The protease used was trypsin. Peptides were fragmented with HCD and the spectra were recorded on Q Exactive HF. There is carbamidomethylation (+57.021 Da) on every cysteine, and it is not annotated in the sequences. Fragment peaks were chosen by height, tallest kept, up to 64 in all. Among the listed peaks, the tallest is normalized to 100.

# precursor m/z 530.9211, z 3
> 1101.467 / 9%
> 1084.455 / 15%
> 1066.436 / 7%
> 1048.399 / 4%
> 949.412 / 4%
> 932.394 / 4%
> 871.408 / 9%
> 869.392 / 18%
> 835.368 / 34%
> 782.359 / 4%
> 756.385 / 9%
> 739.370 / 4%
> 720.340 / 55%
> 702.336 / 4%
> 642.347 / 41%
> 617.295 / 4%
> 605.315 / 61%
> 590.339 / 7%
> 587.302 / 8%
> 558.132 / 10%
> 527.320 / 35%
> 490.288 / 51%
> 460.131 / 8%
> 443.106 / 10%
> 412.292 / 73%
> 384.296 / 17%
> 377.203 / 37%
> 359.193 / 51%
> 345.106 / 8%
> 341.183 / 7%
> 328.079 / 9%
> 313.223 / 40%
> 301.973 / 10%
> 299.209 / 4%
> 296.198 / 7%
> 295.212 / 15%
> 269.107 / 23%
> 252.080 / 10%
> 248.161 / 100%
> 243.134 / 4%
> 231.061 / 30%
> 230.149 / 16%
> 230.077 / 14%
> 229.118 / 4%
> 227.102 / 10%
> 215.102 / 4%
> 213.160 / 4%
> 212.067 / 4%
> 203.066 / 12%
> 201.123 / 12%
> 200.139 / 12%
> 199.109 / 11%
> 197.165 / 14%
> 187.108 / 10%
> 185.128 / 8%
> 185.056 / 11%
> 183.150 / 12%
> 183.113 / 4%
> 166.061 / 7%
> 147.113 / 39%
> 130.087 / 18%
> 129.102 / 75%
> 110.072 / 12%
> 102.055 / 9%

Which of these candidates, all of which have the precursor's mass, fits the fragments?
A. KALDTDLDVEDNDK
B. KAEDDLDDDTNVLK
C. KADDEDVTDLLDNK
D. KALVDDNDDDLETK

D, that is, KALVDDNDDDLETK. Matches (b and y ions) = 3 for A, 2 for B, 3 for C and 16 for D.

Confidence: confident, 99%
Fragment assignments: immonium E = 102.06 | y(1)-H2O = 129.10 | y(1)-NH3 = 130.09 | y(1) = 147.11 | b(2)-NH3 = 183.11 | int(AL) = 185.13 | int(VD-CO) = 187.11 | b(2) = 200.14 | int(DL-CO) = 201.12 | int(DD-CO) = 203.07 | int(LV) = 213.16 | int(VD) = 215.10 | int(DL) = 229.12 | int(DN) = 230.08 | y(2)-H2O = 230.15 | int(DD) = 231.06 | int(LE) = 243.13 | y(2) = 248.16 | b(3)-H2O = 295.21 | b(3)-NH3 = 296.20 | b(3) = 313.22 | int(DDN) = 345.11 | y(3)-H2O = 359.19 | y(3) = 377.20 | a(4) = 384.30 | b(4) = 412.29 | int(DDND) = 460.13 | y(4) = 490.29 | b(5) = 527.32 | y(5)-H2O = 587.30 | y(5) = 605.32 | b(6) = 642.35 | y(6)-H2O = 702.34 | y(6) = 720.34 | b(7) = 756.39 | y(7) = 835.37 | b(8) = 871.41 | y(8) = 949.41 | b(10) = 1101.47